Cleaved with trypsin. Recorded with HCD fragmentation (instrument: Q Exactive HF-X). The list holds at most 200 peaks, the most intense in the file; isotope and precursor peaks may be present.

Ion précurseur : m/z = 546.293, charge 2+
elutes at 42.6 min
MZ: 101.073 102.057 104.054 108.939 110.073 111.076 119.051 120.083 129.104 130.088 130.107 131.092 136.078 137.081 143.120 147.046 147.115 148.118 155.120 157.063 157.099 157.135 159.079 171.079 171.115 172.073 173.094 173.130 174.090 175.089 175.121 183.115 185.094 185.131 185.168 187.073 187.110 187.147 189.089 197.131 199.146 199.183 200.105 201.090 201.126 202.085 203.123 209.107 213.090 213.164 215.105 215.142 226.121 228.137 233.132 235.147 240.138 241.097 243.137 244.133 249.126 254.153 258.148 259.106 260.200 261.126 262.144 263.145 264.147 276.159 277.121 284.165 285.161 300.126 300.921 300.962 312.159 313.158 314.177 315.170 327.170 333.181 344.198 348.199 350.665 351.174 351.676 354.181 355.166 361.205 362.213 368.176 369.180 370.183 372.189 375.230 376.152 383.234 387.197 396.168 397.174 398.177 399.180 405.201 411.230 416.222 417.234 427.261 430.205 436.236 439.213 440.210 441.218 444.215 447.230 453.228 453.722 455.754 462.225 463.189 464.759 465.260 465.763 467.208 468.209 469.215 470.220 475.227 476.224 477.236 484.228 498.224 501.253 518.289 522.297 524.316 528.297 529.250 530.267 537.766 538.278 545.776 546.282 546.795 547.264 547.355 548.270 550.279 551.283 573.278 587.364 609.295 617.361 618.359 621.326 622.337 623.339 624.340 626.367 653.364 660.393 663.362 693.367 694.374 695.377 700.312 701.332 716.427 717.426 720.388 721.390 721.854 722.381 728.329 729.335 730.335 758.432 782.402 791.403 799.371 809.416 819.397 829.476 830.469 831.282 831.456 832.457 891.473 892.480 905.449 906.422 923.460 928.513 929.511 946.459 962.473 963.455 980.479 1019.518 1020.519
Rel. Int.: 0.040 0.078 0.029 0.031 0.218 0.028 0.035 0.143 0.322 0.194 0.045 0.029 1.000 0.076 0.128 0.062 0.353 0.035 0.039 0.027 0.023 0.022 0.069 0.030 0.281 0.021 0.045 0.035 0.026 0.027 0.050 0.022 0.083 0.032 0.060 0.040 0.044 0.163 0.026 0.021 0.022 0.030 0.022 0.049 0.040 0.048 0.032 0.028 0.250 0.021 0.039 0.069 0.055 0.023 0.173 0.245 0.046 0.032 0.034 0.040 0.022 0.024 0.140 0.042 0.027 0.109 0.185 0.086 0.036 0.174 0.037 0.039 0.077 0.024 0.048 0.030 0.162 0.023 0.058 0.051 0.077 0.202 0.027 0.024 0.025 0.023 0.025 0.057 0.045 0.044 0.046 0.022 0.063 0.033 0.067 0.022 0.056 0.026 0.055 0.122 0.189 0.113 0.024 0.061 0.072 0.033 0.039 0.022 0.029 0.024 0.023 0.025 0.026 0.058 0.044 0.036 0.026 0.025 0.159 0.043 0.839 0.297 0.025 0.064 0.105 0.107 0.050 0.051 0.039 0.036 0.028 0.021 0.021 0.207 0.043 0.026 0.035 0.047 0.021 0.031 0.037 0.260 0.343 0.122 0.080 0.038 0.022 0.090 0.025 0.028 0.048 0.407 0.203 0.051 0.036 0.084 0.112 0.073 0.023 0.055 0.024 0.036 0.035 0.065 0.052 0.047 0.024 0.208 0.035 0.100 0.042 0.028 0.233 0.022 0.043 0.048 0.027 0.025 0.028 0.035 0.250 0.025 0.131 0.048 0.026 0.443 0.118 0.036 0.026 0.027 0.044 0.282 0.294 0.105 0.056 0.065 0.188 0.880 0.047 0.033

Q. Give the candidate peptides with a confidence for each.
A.
  YPDVVLEEK	0.99

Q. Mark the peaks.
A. 136.078 is imm. Y, 464.759 is y8^2, 831.456 is y7, 147.115 is y1, 129.104 is y1-18, 465.260 is y8^2+i, 928.513 is y8, 716.427 is y6, 518.289 is y4, 617.361 is y5, 130.088 is y1-17, 276.159 is y2, 233.132 is a2, 312.159 is PDV internal, 258.148 is y2-18, 832.457 is y7+i, 261.126 is b2, 929.511 is y8+i, 102.057 is imm. E, 137.081 is imm. Y+i, 411.230 is PDVV internal, 405.201 is y3, 314.177 is DVV internal, 376.152 is b3, 387.197 is y3-18, 475.227 is b4, 130.107 is y1-18+i, 447.230 is a4, 717.426 is y6+i, 148.118 is y1+i, 131.092 is y1-17+i, 524.316 is PDVVL internal, 455.754 is y8-18^2, 465.763 is y8^2+2i, 427.261 is DVVL internal
Looks chimeric with: IGNSLFEADK (2+, m/z 547.29): 171.115 is b2, 262.144 is y2, 285.161 is b3, 333.181 is y3, 462.225 is y4, 609.295 is y5, 722.381 is y6, 809.416 is y7, 923.460 is y8, 980.479 is y9